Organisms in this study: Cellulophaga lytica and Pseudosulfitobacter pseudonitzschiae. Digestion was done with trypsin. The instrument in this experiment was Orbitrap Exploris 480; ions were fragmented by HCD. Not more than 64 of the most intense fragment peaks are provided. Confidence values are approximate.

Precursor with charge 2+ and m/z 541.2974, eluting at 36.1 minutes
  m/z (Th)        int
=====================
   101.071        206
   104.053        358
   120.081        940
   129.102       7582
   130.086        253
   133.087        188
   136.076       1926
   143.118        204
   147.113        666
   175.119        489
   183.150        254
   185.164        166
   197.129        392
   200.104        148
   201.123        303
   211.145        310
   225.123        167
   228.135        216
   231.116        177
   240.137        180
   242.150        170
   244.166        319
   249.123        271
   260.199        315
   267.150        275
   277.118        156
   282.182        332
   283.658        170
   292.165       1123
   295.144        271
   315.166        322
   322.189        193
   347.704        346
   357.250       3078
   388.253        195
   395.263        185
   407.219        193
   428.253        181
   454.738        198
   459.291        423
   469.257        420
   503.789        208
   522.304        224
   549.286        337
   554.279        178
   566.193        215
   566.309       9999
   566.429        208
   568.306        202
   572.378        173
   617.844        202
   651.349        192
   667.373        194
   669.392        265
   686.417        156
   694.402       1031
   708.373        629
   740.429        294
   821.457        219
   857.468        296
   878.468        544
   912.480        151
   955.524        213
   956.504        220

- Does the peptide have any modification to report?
  Yes; cyclisation to pyroglutamate on the N-terminus.

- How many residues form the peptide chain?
  8 amino acid residues.

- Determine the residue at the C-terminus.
  It is arginine (R).

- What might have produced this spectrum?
  #1 [Gln->pyro-Glu]-QLYKPFFR, 99%

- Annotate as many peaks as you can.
  y4	566.309
Imm-Y	136.076
YK internal	292.165
y5	694.402
Imm-F	120.081
y1	175.119
y3	469.257
a2	197.129
y5^2	347.704
y4-NH3	549.286
y6	857.468
FF-CO internal	267.150
FF internal	295.144
Imm-Q	101.071
y2	322.189
y4^2	283.658
b2	225.123

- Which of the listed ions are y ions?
  y1, y2, y3, y4, y5 and y6.

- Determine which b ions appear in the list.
  b2.

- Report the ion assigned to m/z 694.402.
  m/z 694.402 is labelled y5, which refers to the last 5 residues (KPFFR), charge 1+.